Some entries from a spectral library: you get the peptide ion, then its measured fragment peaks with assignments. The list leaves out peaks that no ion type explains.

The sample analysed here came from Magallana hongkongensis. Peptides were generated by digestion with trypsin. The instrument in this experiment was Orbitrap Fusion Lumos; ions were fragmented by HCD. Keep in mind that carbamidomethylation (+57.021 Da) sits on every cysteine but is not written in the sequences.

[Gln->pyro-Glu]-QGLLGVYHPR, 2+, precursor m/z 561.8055
-----
- 136.075 (8) imm(Y)
- 175.119 (16) y1
- 272.171 (47) y2
- 364.695 (18) y6^2
- 367.234 (9) a4
- 395.228 (14) b4
- 409.230 (24) y3
- 421.237 (11) y7^2
- 424.255 (6) a5
- 452.250 (37) b5
- 523.323 (10) a6
- 551.319 (11) b6
- 572.293 (55) y4
- 671.362 (19) y5
- 728.383 (100) y6
- 841.468 (10) y7
- 851.443 (6) b8
-----
Match probability: 0.99

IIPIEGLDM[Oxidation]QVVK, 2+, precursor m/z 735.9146
-----
- 129.102 (70) y1-H2O
- 147.113 (22) y1
- 199.180 (49) a2
- 227.175 (23) b2
- 340.186 (26) int(PIE)
- 590.833 (19) y11-CH4SO^2
- 620.342 (16) y5
- 622.831 (75) y11^2
- 841.477 (24) y8-CH4SO
- 905.476 (53) y8
- 970.519 (41) y9-CH4SO
- 1016.512 (19) y9-H2O
- 1034.518 (100) y9
- 1147.597 (24) y10
- 1180.657 (21) y11-CH4SO
- 1244.655 (37) y11
-----
Match probability: 0.99